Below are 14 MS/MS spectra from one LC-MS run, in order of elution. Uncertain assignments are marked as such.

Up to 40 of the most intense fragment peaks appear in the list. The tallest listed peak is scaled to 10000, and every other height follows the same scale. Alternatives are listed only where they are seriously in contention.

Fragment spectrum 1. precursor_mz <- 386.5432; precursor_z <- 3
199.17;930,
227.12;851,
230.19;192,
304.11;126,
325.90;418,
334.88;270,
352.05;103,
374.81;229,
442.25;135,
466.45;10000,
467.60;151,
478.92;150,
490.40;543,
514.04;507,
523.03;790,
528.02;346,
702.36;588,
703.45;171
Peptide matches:
* LITKPN(+0.98)GEER | 95%
Molecular formula: C49H84N14O18
Calculated mass: 1156.6088 Da
Bonds covered: 4 of 9
Protein match: Large ribosomal subunit protein uL13 (rplM, A0A0P0F9S0)
Organism: Bacteroides thetaiotaomicron
Residues the ladder does not order: T3-K4, P5-N6, G7-R10
Peak annotations: {"199.17": "a2", "227.12": "b2", "325.90": "b6-H2O 2+", "334.88": "b6 2+", "466.45": "y8 2+", "490.40": "y4", "523.03": "y9 2+", "702.36": "y6", "703.45": "y6 iso1"}

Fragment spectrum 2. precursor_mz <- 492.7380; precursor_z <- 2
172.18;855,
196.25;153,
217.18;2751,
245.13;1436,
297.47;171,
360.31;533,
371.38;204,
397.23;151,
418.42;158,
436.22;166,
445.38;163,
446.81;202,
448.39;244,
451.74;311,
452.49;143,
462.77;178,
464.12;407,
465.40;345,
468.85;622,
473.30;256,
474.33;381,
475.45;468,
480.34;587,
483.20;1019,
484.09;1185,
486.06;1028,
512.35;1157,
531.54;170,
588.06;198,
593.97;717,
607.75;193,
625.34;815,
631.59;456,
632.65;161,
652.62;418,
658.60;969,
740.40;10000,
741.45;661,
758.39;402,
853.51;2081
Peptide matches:
* MIDIN(+0.98)SYK | 99%
Molecular formula: C43H69N9O15S
Calculated mass: 983.4634 Da
Bonds covered: 5 of 7
Protein match: Large ribosomal subunit protein uL13 (rplM, A0A0P0F9S0)
Organism: Bacteroides thetaiotaomicron
Residues the ladder does not order: S6-K8
Peak annotations: {"217.18": "a2", "245.13": "b2", "360.31": "b3", "397.23": "y3", "473.30": "b4", "484.09": "parent-H2O 2+", "512.35": "y4", "625.34": "y5", "740.40": "y6", "741.45": "y6 iso1", "853.51": "y7"}

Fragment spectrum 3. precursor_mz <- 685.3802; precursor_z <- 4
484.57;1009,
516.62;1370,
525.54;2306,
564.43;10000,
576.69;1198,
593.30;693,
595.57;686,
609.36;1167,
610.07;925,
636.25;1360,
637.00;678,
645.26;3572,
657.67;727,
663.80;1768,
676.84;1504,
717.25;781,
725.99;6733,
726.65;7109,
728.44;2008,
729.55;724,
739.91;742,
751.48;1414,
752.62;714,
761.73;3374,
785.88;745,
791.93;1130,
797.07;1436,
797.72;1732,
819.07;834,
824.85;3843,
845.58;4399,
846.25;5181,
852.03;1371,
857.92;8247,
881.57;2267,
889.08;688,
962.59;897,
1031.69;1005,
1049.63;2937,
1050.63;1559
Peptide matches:
* PAVVRPMPNSPAAPTTPVVKPAAPSTGK | 90%
Molecular formula: C122H204N34O35S
Calculated mass: 2737.4949 Da
Bonds covered: 11 of 27
Protein match: Biotin/lipoyl-binding protein (PO127_24685, A0AAP3SLP3)
Organism: Bacteroides thetaiotaomicron
Residues the ladder does not order: V4-M7, P8-N9, P14-T16, P17-K20, P21-K28
Peak annotations: {"484.57": "y15 3+", "525.54": "b10 2+", "564.43": "y18 3+", "576.69": "y12 2+", "593.30": "y19 3+", "609.36": "b12 2+", "645.26": "b13 2+", "663.80": "y21 3+", "725.99": "y15 2+", "728.44": "y8", "729.55": "y8 iso1", "751.48": "b7", "752.62": "b7 iso1", "761.73": "y16 2+", "797.07": "y17 2+", "824.85": "y25 3+", "845.58": "y18 2+", "857.92": "y26 3+", "881.57": "y27 3+", "889.08": "y19 2+", "962.59": "b9", "1031.69": "b10-H2O", "1049.63": "b10", "1050.63": "b10 iso1"}

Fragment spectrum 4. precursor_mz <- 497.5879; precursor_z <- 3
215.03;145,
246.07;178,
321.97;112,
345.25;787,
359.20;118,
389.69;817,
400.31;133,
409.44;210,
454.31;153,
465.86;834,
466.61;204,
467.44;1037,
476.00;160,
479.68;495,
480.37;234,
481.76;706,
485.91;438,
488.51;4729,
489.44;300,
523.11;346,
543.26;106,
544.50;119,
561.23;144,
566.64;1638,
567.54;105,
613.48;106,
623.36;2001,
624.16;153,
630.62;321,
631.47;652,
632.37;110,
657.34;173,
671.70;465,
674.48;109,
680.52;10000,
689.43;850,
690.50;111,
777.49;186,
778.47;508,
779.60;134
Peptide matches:
* MNLSN(+0.98)LKPAEGSTK | 98%
Molecular formula: C62H107N17O23S
Calculated mass: 1489.7446 Da
Bonds covered: 7 of 13
Protein match: Large ribosomal subunit protein uL15 (rplO, Q8A495)
Organism: Bacteroides thetaiotaomicron
Residues the ladder does not order: S4-N5, P8-A9, E10-K14
Peak annotations: {"345.25": "y7 2+", "409.44": "y8 2+", "465.86": "y9 2+", "485.91": "b9 2+", "566.64": "y11 2+", "623.36": "y12 2+", "680.52": "y13 2+", "689.43": "y7", "690.50": "y7 iso1"}

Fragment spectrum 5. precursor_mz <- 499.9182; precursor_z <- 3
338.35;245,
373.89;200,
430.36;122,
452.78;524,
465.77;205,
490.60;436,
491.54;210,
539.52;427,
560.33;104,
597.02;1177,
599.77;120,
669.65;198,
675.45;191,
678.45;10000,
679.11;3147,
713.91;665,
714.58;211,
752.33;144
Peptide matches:
* AAYDFALAN(+0.98)GMKPK | 98%
Molecular formula: C68H104N16O20S
Calculated mass: 1496.7334 Da
Bonds covered: 7 of 13
Residues the ladder does not order: A6-L7, N9-K14
Peak annotations: {"338.35": "y6 2+", "452.78": "y12 3+", "465.77": "y9 2+", "539.52": "y10 2+", "597.02": "y11 2+", "678.45": "y12 2+", "713.91": "y13 2+", "752.33": "b7"}

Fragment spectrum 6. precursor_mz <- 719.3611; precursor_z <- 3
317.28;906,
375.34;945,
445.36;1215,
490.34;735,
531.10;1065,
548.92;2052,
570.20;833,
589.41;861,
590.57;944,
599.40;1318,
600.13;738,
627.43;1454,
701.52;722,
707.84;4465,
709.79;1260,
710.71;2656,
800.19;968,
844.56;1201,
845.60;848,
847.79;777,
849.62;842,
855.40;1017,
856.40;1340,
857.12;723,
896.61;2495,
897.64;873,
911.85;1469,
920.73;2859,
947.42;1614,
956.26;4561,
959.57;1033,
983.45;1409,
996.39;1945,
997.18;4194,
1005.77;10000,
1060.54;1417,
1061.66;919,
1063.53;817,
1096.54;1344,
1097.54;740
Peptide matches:
* QIEGAQVEQITDNN(+0.98)GLQAVK | 75%
* QIEGAQVEQITDN(+0.98)NGLQAVK | 15%
The peaks do not settle the modification site.
Peak annotations for the first candidate: {"317.28": "y3", "445.36": "y4", "531.10": "y10 2+", "548.92": "b10 2+", "590.57": "b11-H2O 2+", "599.40": "b11 2+ or a6", "627.43": "b6", "800.19": "b15 2+", "844.56": "y8", "855.40": "b8", "920.73": "b17 2+", "956.26": "b18 2+", "959.57": "y9", "983.45": "b9", "1005.77": "b19 2+", "1060.54": "y10", "1061.66": "y10 iso1", "1096.54": "b10", "1097.54": "b10 iso1"}

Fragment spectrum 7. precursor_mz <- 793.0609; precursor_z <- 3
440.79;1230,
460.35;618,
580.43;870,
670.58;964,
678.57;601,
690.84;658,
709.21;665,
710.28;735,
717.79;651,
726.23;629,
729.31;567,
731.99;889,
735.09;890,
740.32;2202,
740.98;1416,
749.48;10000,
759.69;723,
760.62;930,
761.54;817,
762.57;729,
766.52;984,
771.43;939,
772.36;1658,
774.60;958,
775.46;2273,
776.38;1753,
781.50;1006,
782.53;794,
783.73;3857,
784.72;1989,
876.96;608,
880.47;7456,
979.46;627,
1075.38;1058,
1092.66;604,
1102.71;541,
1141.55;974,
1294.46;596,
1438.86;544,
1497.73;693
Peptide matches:
* HLQTYVNNLN(+0.98)SLVPGTEYEGK | 55%
* HLQTYVNN(+0.98)LNSLVPGTEYEGK | 15%
* HLQTYVN(+0.98)NLNSLVPGTEYEGK | 15%
The peaks do not settle the modification site.
Peak annotations for the first candidate: {"440.79": "y8 2+", "690.84": "b12-H2O 2+", "709.21": "y6-NH3", "726.23": "y6", "740.32": "b13-H2O 2+", "749.48": "b13 2+", "783.73": "y7", "784.72": "y7 iso1", "876.96": "b16 2+", "880.47": "y8", "979.46": "y9", "1092.66": "y10", "1294.46": "y12", "1497.73": "b13"}

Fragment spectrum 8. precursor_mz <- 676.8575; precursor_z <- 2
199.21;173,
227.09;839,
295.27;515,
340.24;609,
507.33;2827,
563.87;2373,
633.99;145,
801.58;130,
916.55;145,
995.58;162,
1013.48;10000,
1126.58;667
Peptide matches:
* ILIPN(+0.98)GEFYASK | 90%
Molecular formula: C64H97N13O19
Calculated mass: 1351.7024 Da
Bonds covered: 2 of 11
Protein match: Sigma-54 modulation protein (BT_2741, Q8A462)
Organism: Bacteroides thetaiotaomicron
Residues the ladder does not order: P4-K12
Peak annotations: {"199.21": "a2", "227.09": "b2", "340.24": "b3", "507.33": "y9 2+", "563.87": "y10 2+", "995.58": "y9-H2O", "1013.48": "y9", "1126.58": "y10"}

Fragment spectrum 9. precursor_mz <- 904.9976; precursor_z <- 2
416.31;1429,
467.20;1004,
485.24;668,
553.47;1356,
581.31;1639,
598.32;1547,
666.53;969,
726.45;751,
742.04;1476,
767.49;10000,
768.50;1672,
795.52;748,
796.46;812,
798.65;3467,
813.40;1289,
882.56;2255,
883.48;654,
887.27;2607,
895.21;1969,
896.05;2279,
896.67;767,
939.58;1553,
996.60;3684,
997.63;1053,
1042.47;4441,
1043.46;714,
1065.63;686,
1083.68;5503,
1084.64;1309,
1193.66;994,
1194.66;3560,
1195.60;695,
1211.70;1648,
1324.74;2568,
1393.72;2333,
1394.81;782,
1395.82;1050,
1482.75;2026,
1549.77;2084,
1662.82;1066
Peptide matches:
* NVISALQSGGN(+0.98)TLHGVLK | 98%
Molecular formula: C78H133N23O26
Calculated mass: 1807.9792 Da
Bonds covered: 15 of 17
Residues the ladder does not order: N1-V2, G15-V16
Peak annotations: {"416.31": "y4", "467.20": "b5-H2O", "485.24": "b5", "553.47": "y5", "581.31": "b6-NH3", "598.32": "b6", "666.53": "y6", "726.45": "b7", "742.04": "y15 2+", "767.49": "y7", "768.50": "y7 iso1", "795.52": "b8-H2O", "796.46": "b8-NH3", "798.65": "y16 2+", "813.40": "b8", "882.56": "y8", "883.48": "y8 iso1", "896.05": "parent-H2O 2+", "939.58": "y9", "996.60": "y10", "997.63": "y10 iso1", "1042.47": "b11", "1043.46": "b11 iso1", "1065.63": "y11-H2O", "1083.68": "y11", "1084.64": "y11 iso1", "1193.66": "y12-H2O", "1194.66": "y12-NH3", "1195.60": "y12-NH3 iso1", "1211.70": "y12", "1324.74": "y13", "1393.72": "b14", "1394.81": "b14 iso1", "1395.82": "y14", "1482.75": "y15", "1549.77": "b16", "1662.82": "b17"}

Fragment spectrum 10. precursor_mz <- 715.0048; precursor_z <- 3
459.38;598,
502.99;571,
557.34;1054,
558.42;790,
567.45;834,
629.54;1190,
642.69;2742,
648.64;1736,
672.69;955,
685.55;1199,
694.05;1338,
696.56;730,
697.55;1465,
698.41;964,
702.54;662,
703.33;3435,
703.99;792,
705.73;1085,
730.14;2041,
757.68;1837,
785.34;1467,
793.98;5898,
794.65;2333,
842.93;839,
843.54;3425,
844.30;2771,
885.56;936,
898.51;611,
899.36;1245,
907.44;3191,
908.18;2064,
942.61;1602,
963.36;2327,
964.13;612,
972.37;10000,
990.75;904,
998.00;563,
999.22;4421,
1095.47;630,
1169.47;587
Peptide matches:
* AEEQVQDMAAYQQAVQALK plus a sodium ion in place of a proton (+21.982 Da), site not determined | 90%
Protein match: DUF4251 domain-containing protein (BatF92_14120, A0A0P0FC02)
Organism: Bacteroides thetaiotaomicron
Peak annotations: {"459.38": "y4", "557.34": "b5", "629.54": "y6", "685.55": "b6", "694.05": "b12 2+", "730.14": "y13 2+", "757.68": "y7", "842.93": "b15 2+", "885.56": "y8", "942.61": "b17 2+", "963.36": "y17-H2O 2+", "972.37": "y17 2+", "999.22": "b18 2+", "1095.47": "b10"}

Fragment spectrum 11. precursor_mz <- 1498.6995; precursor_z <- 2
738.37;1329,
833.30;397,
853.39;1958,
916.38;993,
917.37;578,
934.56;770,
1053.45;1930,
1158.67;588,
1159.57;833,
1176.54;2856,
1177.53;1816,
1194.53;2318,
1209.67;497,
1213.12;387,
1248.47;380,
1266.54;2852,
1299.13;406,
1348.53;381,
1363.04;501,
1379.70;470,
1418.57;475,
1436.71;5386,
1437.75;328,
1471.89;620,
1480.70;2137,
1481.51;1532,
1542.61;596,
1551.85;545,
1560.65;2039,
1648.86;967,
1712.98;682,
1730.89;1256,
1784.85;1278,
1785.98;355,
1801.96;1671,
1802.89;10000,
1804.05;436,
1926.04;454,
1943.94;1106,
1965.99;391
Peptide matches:
* ATVQTAFNTPYPGPN(+0.98)GIGGVTVDGNSSDMK | 98%
Molecular formula: C128H198N34O47S
Calculated mass: 2995.3869 Da
Bonds covered: 15 of 29
Protein match: DUF4251 domain-containing protein (BatF92_14120, A0A0P0FC02)
Organism: Bacteroides thetaiotaomicron
Residues the ladder does not order: A1-V3, T5-A6, F7-T9, P12-G13, G19-V20, T21-V22, G24-K30
Peak annotations: {"738.37": "y7", "853.39": "y8", "916.38": "b9-H2O", "934.56": "b9", "1053.45": "y10", "1176.54": "b11-H2O", "1194.53": "b11", "1209.67": "y12", "1213.12": "y24 2+", "1266.54": "y13", "1299.13": "y26 2+", "1363.04": "y27 2+", "1379.70": "y14", "1418.57": "y15-H2O", "1436.71": "y15", "1437.75": "y15 iso1", "1551.85": "y16", "1560.65": "b15", "1648.86": "y17", "1712.98": "b17-H2O", "1730.89": "b17", "1784.85": "y19-H2O", "1785.98": "y19-H2O iso1", "1802.89": "y19", "1804.05": "y19 iso1", "1926.04": "b20-H2O", "1943.94": "b20", "1965.99": "y20"}

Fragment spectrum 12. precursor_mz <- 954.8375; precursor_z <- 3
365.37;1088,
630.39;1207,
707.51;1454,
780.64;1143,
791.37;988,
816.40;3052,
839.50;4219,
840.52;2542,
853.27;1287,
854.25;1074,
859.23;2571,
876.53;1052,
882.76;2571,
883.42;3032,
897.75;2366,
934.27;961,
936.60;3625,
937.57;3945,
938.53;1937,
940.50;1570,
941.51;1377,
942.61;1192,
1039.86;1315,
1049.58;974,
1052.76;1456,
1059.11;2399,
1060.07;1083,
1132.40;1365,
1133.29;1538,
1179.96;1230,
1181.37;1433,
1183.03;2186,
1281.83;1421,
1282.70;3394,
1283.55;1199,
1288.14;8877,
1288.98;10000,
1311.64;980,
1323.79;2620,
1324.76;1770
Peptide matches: unidentified

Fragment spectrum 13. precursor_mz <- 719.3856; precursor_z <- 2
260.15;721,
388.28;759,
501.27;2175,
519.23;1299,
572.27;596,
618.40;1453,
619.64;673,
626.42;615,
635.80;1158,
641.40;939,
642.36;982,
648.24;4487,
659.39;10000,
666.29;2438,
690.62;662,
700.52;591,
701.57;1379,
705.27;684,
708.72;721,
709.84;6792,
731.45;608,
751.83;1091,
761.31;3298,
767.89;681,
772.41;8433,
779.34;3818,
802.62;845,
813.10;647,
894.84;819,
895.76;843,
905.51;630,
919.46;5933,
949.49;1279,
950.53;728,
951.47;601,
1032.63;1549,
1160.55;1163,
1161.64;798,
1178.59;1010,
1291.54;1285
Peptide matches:
* EFELFIN(+0.98)GNILK | 80%
* EFELFINGN(+0.98)ILK | 15%
The peaks do not settle the modification site.
Peak annotations for the first candidate: {"260.15": "y2", "388.28": "b3-H2O", "501.27": "b4-H2O", "519.23": "b4", "572.27": "y10-H2O 2+", "641.40": "y6-H2O", "642.36": "y6-NH3", "648.24": "b5-H2O", "659.39": "y6", "666.29": "b5", "761.31": "b6-H2O", "772.41": "y7", "779.34": "b6", "919.46": "y8", "951.47": "b8", "1032.63": "y9", "1160.55": "b10-H2O", "1178.59": "b10", "1291.54": "b11"}

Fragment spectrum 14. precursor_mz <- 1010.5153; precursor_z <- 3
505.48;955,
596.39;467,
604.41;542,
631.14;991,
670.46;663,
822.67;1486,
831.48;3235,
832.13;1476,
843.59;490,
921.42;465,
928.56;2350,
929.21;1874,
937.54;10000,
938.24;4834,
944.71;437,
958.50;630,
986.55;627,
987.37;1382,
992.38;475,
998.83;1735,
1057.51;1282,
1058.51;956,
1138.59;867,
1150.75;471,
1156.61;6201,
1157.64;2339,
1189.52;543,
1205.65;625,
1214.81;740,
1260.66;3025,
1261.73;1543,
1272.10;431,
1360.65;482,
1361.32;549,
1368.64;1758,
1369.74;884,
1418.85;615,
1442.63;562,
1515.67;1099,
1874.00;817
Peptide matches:
* GGTATVDKIDVVPN(+0.98)GWGTPLEVFEHVYK | 98%
Molecular formula: C139H209N33O43
Calculated mass: 3028.5182 Da
Bonds covered: 13 of 27
Residues the ladder does not order: G1-V6, P13-N14, G15-W16, G17-T18, P19-E21, V22-V26
Peak annotations: {"631.14": "y10 2+", "822.67": "y14-H2O 2+", "831.48": "y14 2+", "843.59": "b9", "921.42": "y7", "928.56": "y16-H2O 2+", "937.54": "y16 2+", "958.50": "b10", "987.37": "y17 2+", "1057.51": "b11", "1058.51": "b11 iso1", "1138.59": "b12-H2O", "1150.75": "y20 2+", "1156.61": "b12", "1157.64": "b12 iso1", "1205.65": "y21-H2O 2+", "1214.81": "y21 2+", "1260.66": "y10", "1261.73": "y10 iso1", "1272.10": "y22 2+", "1360.65": "b26 2+", "1368.64": "b14", "1369.74": "b14 iso1", "1418.85": "y12", "1442.63": "b27 2+", "1874.00": "y16"}

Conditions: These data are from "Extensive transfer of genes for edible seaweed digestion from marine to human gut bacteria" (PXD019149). The biological source of the sample is Bacteroides thetaiotaomicron. Bacteroides thetaiotaomicron strain 3731 was grown on seaweed-derived carrageenan or galactose as the sole carbon source, in triplicate. Soluble, secreted and membrane proteomes were enriched and analysed by LC-MS/MS to find proteins used in seaweed polysaccharide degradation. Recorded for this sample: strain: 3731. Protein cleavage by trypsin. The measurements used LTQ Orbitrap Classic as the mass spectrometer and CID for fragmentation. Fragment masses are of low resolution, good to about 0.5 m/z.